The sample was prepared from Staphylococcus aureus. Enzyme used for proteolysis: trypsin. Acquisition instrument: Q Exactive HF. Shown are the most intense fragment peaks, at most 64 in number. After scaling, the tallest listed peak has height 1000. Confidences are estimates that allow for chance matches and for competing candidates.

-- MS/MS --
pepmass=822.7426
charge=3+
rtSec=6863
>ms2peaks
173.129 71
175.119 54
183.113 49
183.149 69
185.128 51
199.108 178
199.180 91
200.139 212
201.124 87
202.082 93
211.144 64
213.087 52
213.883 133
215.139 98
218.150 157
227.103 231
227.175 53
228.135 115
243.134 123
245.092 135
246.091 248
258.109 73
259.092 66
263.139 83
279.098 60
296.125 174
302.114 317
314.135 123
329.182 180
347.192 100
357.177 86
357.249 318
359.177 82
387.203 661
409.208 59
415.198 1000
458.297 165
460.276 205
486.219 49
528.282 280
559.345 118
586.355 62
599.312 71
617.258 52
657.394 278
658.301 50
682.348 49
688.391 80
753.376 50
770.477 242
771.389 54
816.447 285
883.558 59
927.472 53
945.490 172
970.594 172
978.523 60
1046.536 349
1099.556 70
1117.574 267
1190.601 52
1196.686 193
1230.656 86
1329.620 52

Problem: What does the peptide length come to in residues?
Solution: Residues: 21.

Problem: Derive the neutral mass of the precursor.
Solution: 2465.206 Da; that is (m/z − 1.00728) times 3.

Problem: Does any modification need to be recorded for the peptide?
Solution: Negative.

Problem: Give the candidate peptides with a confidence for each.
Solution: {"MNIEEFDYDLPESLIAQTPLK": 0.99}

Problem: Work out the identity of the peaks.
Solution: 246.091 is b2 | 357.249 is y3 | 359.177 is b3 | 458.297 is y4 | 586.355 is y5 | 617.258 is b5 | 657.394 is y6 | 770.477 is y7 | 883.558 is y8 | 970.594 is y9 | 1196.686 is y11

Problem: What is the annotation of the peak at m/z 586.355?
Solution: The ion observed at m/z 586.355 is y5. It represents the last 5 residues (QTPLK), charge 1+.